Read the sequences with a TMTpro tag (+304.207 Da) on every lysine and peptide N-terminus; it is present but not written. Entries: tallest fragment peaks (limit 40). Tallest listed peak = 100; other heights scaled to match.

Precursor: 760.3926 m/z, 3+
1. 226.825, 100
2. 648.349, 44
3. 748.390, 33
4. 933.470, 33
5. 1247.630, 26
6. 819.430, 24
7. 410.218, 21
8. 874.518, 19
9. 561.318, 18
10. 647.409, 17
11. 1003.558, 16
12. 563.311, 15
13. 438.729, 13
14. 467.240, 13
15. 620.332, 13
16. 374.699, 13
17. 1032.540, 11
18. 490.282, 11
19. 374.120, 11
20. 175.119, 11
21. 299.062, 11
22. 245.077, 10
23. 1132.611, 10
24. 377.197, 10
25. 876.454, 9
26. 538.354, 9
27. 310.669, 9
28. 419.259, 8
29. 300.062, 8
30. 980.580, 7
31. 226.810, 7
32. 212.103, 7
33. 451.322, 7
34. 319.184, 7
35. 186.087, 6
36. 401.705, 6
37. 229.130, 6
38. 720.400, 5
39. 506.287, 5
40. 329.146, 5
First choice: NSGGQAGGVDEELISAIMAR
Reliability: very high, 99%
Monoisotopic mass: 2278.1548 Da
Share of listed intensity explained: 59%
Bond coverage: 17 of 19
Organism: Bdellovibrio bacteriovorus
Peak labels: 175.119 y1; 186.087 internal GQ; 229.130 y2-NH3; 245.077 internal DE; 329.146 internal GGVD; 374.120 internal DEE; 377.197 y3; 419.259 b1; 490.282 y4; 506.287 b2; 561.318 y5; 563.311 b3; 620.332 b4; 648.349 y6; 720.400 a5; 748.390 b5; 819.430 b6; 874.518 y8; 876.454 b7; 933.470 b8; 1003.558 y9; 1032.540 b9; 1132.611 y10; 1247.630 y11

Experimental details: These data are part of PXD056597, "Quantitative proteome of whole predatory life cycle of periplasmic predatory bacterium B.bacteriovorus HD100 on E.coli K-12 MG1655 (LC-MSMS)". Sample origin: Bdellovibrio bacteriovorus HD100. Protease used: trypsin. Instrument: Orbitrap Fusion Lumos.